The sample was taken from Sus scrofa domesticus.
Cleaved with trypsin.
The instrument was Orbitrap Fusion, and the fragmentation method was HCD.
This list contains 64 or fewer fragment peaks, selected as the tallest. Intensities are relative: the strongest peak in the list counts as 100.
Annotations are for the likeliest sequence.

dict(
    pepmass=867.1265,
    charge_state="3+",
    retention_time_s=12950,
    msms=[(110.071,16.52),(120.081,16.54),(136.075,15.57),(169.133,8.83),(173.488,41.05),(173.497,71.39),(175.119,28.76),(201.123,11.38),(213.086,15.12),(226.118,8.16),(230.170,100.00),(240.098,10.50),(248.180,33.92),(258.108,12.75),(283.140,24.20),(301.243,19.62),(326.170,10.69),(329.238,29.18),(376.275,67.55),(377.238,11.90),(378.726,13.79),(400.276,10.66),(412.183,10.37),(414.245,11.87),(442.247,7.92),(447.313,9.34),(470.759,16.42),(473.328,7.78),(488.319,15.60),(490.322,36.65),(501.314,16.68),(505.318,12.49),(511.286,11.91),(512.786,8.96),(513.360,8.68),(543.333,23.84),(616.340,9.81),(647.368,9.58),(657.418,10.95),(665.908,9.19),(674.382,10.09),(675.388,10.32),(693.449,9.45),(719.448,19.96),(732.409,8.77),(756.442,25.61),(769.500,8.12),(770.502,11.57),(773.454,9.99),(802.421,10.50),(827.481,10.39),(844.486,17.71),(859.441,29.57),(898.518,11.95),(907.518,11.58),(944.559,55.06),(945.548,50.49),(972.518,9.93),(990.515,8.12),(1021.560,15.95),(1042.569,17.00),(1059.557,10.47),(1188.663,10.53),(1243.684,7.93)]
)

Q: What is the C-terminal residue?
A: R (arginine).

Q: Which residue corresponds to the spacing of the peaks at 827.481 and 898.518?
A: Between the peaks lies a gap of 71.037, matching alanine (A), for which the residue mass is 71.037.

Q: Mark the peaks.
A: 175.119 is y1, 501.314 is y5, 616.340 is y6, 802.421 is y7, 859.441 is y8, 972.518 is y9, 1059.557 is y10, 329.238 is b1, 400.276 is b2, 513.360 is b3, 756.442 is b5, 827.481 is b6, 898.518 is b7, 1042.569 is b9, 301.243 is a1, 258.108 is internal DAA, 230.170 is tag ion

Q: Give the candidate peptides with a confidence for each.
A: {"[+229.1629]-VALQDAASGLQEQSLGWDALAAR": "99%"}

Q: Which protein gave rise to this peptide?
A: Multimerin-2 (A0A8D1S3R9), residues 646 to 668; number of other genes with the same peptide: 13.

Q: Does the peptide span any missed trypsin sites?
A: No.

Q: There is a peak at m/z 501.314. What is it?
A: The ion observed at m/z 501.314 is y5. It represents the last 5 residues (ALAAR), charge 1+.

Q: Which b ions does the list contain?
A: b1, b2, b3, b5, b6, b7 and b9.